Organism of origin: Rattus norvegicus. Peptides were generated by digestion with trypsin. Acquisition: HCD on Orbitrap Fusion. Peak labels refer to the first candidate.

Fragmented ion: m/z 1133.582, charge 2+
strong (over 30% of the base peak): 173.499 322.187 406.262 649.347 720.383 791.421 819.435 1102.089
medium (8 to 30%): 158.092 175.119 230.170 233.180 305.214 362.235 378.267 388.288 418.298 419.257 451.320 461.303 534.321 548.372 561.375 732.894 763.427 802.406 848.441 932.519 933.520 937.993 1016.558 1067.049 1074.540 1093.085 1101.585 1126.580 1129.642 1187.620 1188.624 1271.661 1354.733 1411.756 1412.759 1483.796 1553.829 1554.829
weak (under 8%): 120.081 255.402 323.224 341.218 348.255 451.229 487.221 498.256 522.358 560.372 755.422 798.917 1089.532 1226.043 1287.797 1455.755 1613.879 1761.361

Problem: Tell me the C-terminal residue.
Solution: R = arginine.

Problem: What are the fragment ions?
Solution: {"F immonium": 120.081, "y1-NH3": 158.092, "y1": 175.119, "cleaved tag": 305.214, "y2": 322.187, "a1": 378.267, "b1": 406.262, "y3": 451.229, "int PELM[+15.9949]": 487.221, "int PASIE": 498.256, "b2": 534.321, "b3": 649.347, "b4": 720.383, "a5": 763.427, "b5": 791.421, "y7-NH3": 802.406, "y7": 819.435, "b6": 848.441, "y8": 932.519, "b8": 1074.540, "p-CH4SO++": 1101.585, "b9": 1187.620, "b9 isotope": 1188.624, "y12-CH4SO": 1354.733, "y13-CH4SO": 1411.756, "y15-CH4SO": 1553.829}

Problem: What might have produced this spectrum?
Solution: [+304.2071]-TQDAAGPELM[+15.9949]LPASIEFR, 0.90

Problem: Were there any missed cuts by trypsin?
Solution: No missed sites.

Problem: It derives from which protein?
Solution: Afadin (Afdn, O35889), residues 591 to 608; number of other genes with the same peptide: 1.

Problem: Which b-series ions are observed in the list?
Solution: b1, b2, b3, b4, b5, b6, b8 and b9.

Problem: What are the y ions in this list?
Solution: y1, y2, y3, y7 and y8.